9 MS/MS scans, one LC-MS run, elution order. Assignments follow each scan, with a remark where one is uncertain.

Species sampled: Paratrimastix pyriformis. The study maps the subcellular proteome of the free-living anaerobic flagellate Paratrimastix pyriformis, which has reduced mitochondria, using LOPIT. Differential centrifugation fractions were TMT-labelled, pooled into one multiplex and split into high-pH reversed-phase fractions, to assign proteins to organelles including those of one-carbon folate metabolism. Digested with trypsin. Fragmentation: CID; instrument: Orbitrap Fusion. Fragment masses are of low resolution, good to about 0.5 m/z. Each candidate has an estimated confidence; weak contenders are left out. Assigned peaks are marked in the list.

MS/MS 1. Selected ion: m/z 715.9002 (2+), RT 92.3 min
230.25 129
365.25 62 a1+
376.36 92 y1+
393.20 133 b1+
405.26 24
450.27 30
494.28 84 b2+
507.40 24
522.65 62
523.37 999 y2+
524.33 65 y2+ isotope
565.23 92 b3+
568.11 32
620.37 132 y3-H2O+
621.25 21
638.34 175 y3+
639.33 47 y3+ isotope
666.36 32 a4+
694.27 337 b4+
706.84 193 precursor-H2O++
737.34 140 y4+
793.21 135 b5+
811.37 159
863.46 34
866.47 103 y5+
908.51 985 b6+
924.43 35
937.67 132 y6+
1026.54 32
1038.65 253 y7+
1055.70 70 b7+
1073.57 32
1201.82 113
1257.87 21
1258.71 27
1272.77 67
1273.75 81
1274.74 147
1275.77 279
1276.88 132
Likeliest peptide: (tmt)-YTAQ(deam)VDFK(tmt)
Probability: 99%
Mass error: -0.0 ppm; Protein: Phosphoglycerate kinase (PGK, A0SNX2); Position in protein: 267-274

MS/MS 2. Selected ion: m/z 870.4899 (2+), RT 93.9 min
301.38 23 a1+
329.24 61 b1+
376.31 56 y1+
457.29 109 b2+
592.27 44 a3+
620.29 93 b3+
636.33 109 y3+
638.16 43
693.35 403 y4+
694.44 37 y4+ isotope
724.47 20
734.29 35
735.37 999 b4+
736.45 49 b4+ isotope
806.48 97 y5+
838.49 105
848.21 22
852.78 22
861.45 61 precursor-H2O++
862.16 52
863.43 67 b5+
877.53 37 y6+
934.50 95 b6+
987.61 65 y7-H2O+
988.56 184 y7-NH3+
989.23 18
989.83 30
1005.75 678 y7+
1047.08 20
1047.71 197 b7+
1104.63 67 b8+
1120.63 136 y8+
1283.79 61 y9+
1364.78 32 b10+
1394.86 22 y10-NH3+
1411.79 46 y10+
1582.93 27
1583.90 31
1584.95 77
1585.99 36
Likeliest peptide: (tmt)-VQYN(deam)QAIGPYK(tmt)
Probability: 98%
Mass error: -0.4 ppm

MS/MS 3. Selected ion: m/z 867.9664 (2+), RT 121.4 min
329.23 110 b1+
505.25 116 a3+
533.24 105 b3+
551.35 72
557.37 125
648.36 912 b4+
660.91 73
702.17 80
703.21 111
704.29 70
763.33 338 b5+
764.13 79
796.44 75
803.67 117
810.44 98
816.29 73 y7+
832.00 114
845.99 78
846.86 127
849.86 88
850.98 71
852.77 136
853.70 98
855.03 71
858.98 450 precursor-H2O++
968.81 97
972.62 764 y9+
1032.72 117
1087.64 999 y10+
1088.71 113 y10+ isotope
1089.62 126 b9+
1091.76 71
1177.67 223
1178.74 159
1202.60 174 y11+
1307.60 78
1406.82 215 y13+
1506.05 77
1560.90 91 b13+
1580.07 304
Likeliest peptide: (tmt)-VGFN(deam)DVGGLTEQLR
Probability: 99%
Mass error: +1.8 ppm; Protein: 26S proteasome regulatory subunit S10B B (PAPYR_4116, A0ABQ8UMN2); Position in protein: 130-143

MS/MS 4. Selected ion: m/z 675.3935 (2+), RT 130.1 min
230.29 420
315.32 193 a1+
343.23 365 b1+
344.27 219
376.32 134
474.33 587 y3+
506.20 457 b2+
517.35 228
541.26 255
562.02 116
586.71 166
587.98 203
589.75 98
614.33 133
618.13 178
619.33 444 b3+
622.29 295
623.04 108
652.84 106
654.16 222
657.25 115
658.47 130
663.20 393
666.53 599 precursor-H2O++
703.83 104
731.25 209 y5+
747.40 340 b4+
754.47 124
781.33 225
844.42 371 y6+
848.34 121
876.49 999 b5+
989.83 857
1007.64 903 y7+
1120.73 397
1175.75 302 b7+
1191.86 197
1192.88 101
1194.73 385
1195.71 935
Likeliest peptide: (tmt)-LYLQELWR
Probability: 99%
Mass error: +1.4 ppm; Protein: Ribosomal protein L15 (PAPYR_7334, A0ABQ8UDB3); Position in protein: 5-12; Specificity: one end was not made by the enzyme

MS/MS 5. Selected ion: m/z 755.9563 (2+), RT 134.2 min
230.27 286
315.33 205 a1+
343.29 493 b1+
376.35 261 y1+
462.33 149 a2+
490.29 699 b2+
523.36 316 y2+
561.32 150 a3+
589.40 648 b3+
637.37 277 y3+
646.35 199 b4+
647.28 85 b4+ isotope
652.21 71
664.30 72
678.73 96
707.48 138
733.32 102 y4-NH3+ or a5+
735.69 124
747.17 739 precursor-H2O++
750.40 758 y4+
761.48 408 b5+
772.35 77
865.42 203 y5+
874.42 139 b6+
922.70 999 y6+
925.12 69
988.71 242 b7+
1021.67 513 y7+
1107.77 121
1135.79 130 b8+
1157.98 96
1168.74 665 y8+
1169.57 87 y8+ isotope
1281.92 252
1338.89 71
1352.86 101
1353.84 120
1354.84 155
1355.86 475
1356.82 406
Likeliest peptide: (tmt)-LFVGN(deam)LNFK(tmt)
Probability: 99%
Mass error: +1.3 ppm; Protein: Glycine-rich RNA binding protein (PAPYR_9071, A0ABQ8U990); Position in protein: 288-296

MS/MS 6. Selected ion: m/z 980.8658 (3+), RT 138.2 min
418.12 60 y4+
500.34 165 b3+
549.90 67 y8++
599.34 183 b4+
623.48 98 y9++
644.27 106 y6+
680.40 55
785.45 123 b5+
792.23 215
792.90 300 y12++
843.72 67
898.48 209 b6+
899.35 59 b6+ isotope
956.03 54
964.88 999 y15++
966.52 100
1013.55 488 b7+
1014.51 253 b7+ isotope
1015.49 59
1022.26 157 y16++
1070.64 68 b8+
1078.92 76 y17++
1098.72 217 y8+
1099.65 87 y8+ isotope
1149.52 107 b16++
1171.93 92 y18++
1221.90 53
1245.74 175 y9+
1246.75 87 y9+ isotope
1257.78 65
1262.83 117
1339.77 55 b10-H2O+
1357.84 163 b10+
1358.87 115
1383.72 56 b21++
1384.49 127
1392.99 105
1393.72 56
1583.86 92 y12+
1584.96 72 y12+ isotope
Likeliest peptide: (tmt)-AAQVWLN(deam)GWTPQIFPK(tmt)PEAGDR
Probability: 98%
Mass error: +1.9 ppm; Protein: Arf GTPase activating protein (PAPYR_2276, A0ABQ8UPZ7); Position in protein: 90-111

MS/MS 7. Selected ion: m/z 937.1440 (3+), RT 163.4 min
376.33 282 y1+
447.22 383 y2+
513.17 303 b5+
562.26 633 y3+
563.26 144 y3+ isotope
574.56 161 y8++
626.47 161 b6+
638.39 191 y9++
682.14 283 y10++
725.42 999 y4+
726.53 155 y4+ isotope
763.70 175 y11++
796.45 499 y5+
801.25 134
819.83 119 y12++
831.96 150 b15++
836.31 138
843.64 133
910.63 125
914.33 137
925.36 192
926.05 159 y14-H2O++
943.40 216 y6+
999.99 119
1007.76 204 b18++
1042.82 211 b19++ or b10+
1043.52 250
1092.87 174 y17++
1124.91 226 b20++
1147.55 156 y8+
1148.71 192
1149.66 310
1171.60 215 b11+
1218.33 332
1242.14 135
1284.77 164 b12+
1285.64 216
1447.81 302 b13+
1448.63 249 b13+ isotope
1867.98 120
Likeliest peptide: NTIAIIADETELYSQGFFAYDAK(tmt)
Probability: 99%
Mass error: +1.5 ppm; Protein: Pyruvate:ferredoxin oxidoreductase (PAPYR_12211, A0ABQ8U3W5); Position in protein: 1151-1173

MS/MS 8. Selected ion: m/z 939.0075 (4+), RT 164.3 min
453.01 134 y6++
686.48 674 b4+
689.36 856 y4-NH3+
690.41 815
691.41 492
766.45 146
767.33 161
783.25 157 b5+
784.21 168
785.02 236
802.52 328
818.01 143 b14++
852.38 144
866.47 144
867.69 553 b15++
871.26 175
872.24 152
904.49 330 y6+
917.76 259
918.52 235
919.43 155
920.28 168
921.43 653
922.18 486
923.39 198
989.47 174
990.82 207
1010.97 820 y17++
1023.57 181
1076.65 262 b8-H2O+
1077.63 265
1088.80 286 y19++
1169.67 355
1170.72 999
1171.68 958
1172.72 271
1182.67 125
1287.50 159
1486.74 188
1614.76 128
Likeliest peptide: (tmt)-FPLVPPTLSPAVEGVPEVGETTITGMPTN(deam)SQK(tmt)
Probability: 30%
Close rivals: (tmt)-FPLVPPTLSPAVEGVPEVGETTITGMPTNSQ(deam)K(tmt) (25%)

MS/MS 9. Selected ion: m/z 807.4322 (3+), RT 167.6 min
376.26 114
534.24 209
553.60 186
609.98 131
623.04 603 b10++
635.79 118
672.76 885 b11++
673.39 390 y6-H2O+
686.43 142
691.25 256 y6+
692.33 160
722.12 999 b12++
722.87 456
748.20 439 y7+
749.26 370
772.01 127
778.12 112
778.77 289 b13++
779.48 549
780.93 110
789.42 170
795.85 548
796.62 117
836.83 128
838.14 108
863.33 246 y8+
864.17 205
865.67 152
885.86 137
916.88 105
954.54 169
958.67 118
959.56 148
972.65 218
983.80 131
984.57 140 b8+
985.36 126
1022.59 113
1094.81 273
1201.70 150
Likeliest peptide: (tmt)-ASGLPSLEFIVVLDGPC(cam)AMGR picked at isotope +2
Probability: 60%